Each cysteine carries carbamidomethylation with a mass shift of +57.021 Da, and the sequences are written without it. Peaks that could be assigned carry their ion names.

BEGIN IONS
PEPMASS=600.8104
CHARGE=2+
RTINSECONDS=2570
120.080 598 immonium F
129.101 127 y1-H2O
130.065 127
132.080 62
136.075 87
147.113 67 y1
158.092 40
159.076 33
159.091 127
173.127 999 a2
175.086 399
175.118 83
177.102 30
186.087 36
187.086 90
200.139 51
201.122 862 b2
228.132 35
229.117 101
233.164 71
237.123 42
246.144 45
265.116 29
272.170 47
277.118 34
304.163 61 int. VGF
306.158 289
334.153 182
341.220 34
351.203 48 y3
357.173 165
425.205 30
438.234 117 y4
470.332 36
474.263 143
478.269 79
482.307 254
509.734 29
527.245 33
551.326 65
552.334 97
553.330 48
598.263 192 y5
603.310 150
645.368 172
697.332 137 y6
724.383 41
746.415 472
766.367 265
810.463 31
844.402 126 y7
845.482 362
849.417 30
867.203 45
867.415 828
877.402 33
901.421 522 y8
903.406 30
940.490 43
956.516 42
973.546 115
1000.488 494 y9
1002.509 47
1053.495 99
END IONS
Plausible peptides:
* TVVGFVCSGFK (confidence 0.99)
Molecular formula: C55H85N13O15S
Theoretical neutral mass: 1199.6009 Da
Error: +4.5 ppm
Matched intensity: 43%
Bond coverage: 8 of 10
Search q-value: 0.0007

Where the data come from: Sample organism: Caenorhabditis elegans. The sample: material: embryos; treatment: heat stress (26 °C); extract: GFP-Trap immunoprecipitation. Proteins were digested with trypsin. The instrument in this experiment was Orbitrap Exploris 480; ions were fragmented by HCD.